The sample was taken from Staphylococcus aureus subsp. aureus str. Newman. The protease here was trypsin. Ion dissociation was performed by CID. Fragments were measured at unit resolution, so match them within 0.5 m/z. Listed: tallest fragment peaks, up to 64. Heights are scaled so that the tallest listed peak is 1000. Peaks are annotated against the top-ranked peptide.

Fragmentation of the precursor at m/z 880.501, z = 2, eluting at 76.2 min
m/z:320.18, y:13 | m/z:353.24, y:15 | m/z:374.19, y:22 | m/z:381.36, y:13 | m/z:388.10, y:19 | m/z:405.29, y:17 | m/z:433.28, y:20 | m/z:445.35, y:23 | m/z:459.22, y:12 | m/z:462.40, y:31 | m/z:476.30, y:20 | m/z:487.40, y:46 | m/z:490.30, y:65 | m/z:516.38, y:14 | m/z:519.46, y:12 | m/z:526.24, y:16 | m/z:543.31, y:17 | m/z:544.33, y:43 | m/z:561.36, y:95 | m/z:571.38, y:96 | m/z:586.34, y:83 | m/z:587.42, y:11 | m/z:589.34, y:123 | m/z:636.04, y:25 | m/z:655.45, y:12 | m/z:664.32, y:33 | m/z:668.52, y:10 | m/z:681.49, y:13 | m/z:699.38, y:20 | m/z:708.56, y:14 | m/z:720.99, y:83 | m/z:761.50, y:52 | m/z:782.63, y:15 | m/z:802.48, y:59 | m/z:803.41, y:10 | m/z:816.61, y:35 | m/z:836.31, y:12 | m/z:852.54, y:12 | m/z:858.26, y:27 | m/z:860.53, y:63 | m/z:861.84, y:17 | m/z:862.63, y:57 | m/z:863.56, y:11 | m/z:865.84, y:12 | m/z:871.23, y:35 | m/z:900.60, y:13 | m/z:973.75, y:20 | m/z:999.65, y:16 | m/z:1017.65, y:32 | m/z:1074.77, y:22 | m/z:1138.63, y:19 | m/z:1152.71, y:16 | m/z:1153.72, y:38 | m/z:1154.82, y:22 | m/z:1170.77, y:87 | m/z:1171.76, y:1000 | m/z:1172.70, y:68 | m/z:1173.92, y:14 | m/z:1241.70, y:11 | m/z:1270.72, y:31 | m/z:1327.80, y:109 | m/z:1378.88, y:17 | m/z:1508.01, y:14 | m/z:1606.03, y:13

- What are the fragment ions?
  761.50 (y7); 860.53 (y8 +V); 487.40 (y9++ +L); 1074.77 (y10 +T); 1171.76 (y11 +P); 586.34 (y11++); 1270.72 (y12 +V); 636.04 (y12++); 1327.80 (y13 +G); 664.32 (y13++); 720.99 (y14++ +L); 802.48 (y15++ +Y); 490.30 (b5); 589.34 (b6 +V); 900.60 (b9 +PTL); 999.65 (b10 +V); 1241.70 (b12 +NQ); 1153.72 (y11-H2O); 571.38 (b6-H2O); 462.40 (a5); 561.36 (a6); 1154.82 (y11-H2O M+1); 1172.70 (y11 M+1)

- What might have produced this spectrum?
  GVYLGVPTLVNQHGAVK(+8.01) (99%)

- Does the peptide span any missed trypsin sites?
  No.

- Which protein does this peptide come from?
  L-lactate dehydrogenase 2 (ldh2, A6QK89), residues 269 to 285.

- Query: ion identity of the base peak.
  The ion y11 gives the peak at m/z 1171.76; it corresponds to the last 11 residues (PTLVNQHGAVK), charge 1+.

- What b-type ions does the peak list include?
  b5, b6, b9, b10 and b12.